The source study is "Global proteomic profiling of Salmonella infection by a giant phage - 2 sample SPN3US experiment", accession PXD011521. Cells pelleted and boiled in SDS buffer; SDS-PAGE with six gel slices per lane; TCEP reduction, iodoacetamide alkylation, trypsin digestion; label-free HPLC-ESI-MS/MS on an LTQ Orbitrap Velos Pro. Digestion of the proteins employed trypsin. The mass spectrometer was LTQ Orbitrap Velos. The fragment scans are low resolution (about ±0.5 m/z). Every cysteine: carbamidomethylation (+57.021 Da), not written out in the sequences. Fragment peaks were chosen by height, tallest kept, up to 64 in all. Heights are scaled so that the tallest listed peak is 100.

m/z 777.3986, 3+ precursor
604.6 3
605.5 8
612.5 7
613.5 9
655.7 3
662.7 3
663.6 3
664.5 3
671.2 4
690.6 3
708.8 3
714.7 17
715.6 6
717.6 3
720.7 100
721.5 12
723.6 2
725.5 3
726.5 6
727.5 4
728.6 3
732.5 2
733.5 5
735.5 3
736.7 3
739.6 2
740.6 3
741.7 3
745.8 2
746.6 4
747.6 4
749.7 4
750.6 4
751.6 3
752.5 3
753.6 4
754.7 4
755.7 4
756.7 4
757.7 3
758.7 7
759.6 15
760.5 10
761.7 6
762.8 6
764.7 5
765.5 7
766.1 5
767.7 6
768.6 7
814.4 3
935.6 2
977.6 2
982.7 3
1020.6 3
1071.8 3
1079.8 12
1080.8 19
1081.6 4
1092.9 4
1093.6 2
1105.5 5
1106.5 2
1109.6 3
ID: not identified
Precursor neutral mass: 2329.174 Da